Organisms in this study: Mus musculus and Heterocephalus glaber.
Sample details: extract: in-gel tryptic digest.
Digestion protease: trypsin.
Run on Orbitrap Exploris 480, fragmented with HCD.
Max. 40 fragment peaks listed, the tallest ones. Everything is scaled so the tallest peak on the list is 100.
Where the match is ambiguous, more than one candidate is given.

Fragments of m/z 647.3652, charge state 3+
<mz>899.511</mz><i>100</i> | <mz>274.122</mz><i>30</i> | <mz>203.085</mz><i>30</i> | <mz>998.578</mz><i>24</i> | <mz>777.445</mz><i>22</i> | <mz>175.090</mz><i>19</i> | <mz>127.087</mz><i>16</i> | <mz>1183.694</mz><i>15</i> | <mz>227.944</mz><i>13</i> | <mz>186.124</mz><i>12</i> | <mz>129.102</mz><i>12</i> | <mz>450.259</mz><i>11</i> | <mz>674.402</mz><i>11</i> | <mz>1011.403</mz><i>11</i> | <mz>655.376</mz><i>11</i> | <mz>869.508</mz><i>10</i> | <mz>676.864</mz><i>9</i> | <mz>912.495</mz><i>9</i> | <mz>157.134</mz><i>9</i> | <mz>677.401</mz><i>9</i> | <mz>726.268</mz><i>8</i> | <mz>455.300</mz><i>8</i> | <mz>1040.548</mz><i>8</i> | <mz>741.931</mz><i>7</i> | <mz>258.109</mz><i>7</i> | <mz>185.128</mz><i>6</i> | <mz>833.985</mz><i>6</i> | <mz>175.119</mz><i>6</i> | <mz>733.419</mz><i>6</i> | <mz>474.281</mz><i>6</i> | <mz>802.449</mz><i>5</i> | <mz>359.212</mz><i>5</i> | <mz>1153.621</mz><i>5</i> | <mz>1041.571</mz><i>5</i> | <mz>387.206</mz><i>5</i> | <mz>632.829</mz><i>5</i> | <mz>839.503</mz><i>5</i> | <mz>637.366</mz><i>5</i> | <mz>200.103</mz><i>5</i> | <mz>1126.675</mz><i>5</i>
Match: AMAIAEGLGKVPQTVLWR, 99%
Mods: none
Elemental formula: C88H146N24O23S
Calculated monoisotopic mass: 1939.0713 Da
Mass error: +1.3 ppm
Share of listed intensity explained: 73%
Observed mass: 1939.074 Da
Peak identities:
<mz>899.511</mz><i>100</i> y7 | <mz>274.122</mz><i>30</i> b3 | <mz>203.085</mz><i>30</i> b2 | <mz>998.578</mz><i>24</i> y8 | <mz>777.445</mz><i>22</i> y14^2 | <mz>175.090</mz><i>19</i> a2 | <mz>127.087</mz><i>16</i> none | <mz>1183.694</mz><i>15</i> y10 | <mz>227.944</mz><i>13</i> none | <mz>186.124</mz><i>12</i> int(GK) | <mz>129.102</mz><i>12</i> none | <mz>450.259</mz><i>11</i> y7^2 | <mz>674.402</mz><i>11</i> y5 | <mz>1011.403</mz><i>11</i> none | <mz>655.376</mz><i>11</i> none | <mz>869.508</mz><i>10</i> y16^2 | <mz>676.864</mz><i>9</i> none | <mz>912.495</mz><i>9</i> none | <mz>157.134</mz><i>9</i> int(AI-CO) | <mz>677.401</mz><i>9</i> y12^2 | <mz>726.268</mz><i>8</i> none | <mz>455.300</mz><i>8</i> none | <mz>1040.548</mz><i>8</i> none | <mz>741.931</mz><i>7</i> y13^2 | <mz>258.109</mz><i>7</i> int(AEG) | <mz>185.128</mz><i>6</i> int(AI) | <mz>833.985</mz><i>6</i> y15^2 | <mz>175.119</mz><i>6</i> y1 | <mz>733.419</mz><i>6</i> y13-NH3^2 | <mz>474.281</mz><i>6</i> y3 | <mz>802.449</mz><i>5</i> none | <mz>359.212</mz><i>5</i> a4 | <mz>1153.621</mz><i>5</i> none | <mz>1041.571</mz><i>5</i> b11 | <mz>387.206</mz><i>5</i> b4 | <mz>632.829</mz><i>5</i> none | <mz>839.503</mz><i>5</i> none | <mz>637.366</mz><i>5</i> none | <mz>200.103</mz><i>5</i> none | <mz>1126.675</mz><i>5</i> y9
Probably mixed in: SNHEEEVADLLAQIQASHITVER, 4+, precursor 648.08. Ions: 726.27 [b6] | 912.50 [y8] | 1011.40 [b9] | 1040.55 [y9]